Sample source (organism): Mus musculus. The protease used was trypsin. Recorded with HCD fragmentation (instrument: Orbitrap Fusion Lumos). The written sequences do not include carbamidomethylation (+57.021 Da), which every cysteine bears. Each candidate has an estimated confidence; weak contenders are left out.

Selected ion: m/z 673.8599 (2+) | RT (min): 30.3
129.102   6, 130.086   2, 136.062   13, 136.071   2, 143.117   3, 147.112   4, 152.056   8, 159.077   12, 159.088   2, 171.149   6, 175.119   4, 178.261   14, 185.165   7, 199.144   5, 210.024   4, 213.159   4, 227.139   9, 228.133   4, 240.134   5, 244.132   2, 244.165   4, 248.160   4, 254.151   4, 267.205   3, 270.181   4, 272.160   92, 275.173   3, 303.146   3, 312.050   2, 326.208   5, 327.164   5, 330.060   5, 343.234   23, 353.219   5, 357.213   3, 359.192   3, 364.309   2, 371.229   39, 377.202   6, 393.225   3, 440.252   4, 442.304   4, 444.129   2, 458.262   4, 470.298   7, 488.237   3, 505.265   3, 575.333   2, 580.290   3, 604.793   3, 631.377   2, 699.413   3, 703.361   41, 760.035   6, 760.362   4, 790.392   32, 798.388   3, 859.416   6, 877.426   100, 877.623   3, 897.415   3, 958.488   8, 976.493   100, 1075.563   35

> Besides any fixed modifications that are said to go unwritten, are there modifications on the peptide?
None to report.

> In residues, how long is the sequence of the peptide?
Number of residues: 13.

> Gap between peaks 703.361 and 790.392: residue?
Here the gap is 87.031, a match for serine (S) with its residue mass of 87.032.

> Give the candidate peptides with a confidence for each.
TGLVVSSPTQETK
Est. probability: 99%

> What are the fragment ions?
[(129.10, "y1-18"), (130.09, "y1-17"), (147.11, "y1"), (159.08, "b2"), (171.15, "internal-VV-28"), (185.17, "internal-LV-28"), (199.14, "internal-VV"), (213.16, "internal-LV"), (244.17, "a3"), (248.16, "y2"), (254.15, "b3-18"), (270.18, "internal-GLV"), (272.16, "b3"), (327.16, "internal-PTQ"), (343.23, "a4"), (353.22, "b4-18"), (359.19, "y3-18"), (371.23, "b4"), (377.20, "y3"), (442.30, "a5"), (470.30, "b5"), (488.24, "y4-17"), (505.27, "y4"), (703.36, "y6"), (790.39, "y7"), (859.42, "y8-18"), (877.43, "y8"), (958.49, "y9-18"), (976.49, "y9"), (1075.56, "y10")]

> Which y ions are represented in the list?
y1, y2, y3, y4, y6, y7, y8, y9 and y10.